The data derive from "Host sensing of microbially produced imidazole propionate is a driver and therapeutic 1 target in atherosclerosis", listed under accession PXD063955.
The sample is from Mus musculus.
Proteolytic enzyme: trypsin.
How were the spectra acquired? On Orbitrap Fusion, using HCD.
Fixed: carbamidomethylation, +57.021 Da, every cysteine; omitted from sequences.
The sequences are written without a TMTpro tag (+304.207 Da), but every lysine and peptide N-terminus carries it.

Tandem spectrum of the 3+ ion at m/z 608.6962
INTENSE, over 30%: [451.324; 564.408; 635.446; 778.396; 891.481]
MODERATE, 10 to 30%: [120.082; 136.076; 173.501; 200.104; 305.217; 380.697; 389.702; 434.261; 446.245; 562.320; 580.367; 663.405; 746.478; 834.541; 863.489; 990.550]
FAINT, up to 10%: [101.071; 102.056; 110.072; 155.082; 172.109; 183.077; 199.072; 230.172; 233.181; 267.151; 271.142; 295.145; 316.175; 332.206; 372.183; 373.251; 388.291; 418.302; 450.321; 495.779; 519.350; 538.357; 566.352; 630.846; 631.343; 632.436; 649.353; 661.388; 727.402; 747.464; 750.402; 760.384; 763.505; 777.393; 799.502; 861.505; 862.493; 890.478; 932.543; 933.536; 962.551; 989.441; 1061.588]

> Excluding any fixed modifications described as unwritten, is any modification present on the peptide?
No modification to report.

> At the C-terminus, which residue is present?
Lysine, i.e. K.

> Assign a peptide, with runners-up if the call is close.
1. EQSELVAQALK	99%

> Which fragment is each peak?
- 778.40: b4
- 891.48: b5
- 451.32: y1
- 564.41: y2
- 635.45: y3
- 990.55: b6
- 200.10: internal-AQ
- 562.32: b2
- 305.22: whole tag
- 834.54: y5
- 434.26: b1
- 746.48: y4-NH3
- 863.49: a5
- 1061.59: b7
- 631.34: b3-H2O
- 649.35: b3
- 763.51: y4
- 102.06: imm(E)
- 750.40: a4
- 760.38: b4-H2O
- 101.07: imm(Q)
- 271.14: internal-AQA
- 172.11: internal-AQ-CO
- 962.55: a6

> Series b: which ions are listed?
b1, b2, b3, b4, b5, b6 and b7.